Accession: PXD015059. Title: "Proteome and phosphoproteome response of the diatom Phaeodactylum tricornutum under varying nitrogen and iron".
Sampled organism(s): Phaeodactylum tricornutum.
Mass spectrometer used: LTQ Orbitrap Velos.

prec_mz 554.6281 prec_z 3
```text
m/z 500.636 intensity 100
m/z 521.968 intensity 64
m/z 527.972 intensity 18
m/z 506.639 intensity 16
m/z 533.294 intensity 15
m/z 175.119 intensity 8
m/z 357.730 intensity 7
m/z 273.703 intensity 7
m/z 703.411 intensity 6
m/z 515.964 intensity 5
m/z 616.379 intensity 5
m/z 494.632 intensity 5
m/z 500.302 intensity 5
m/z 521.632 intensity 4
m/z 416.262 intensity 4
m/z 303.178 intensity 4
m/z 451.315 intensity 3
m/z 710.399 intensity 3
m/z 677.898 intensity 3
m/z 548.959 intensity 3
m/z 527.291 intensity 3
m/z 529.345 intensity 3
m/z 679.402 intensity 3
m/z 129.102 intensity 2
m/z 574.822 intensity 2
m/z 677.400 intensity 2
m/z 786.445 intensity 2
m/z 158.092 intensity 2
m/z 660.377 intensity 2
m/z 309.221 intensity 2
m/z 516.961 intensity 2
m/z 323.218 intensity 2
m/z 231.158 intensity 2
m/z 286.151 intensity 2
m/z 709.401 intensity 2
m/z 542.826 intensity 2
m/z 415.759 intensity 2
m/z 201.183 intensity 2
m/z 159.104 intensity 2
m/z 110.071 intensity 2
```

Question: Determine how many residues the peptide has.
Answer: Length: 12 residues.

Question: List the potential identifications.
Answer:
1) (itraq8)-RIAS(ph)M(ox)SSLLGAR | high, 98%

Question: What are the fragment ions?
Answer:
* 175.119 = y1
* 303.178 = y3
* 416.262 = y4
* 529.345 = y5
* 616.379 = y6
* 703.411 = y7
* 231.158 = b1 2+
* 323.218 = b3 2+
* 158.092 = y1-NH3
* 286.151 = y3-NH3
* 786.445 = y8-CH4SO
* 357.730 = b4-H3PO4 2+
* 574.822 = b8-H3PO4 2+
* 521.968 = precursor-H3PO4 3+
* 533.294 = precursor-CH4SO 3+
* 548.959 = precursor-NH3 3+

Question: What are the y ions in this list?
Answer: y1, y3, y4, y5, y6 and y7.

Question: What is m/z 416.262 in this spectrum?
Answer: Assignment for m/z 416.262: y4, i.e. the last 4 residues (LGAR), charge 1+.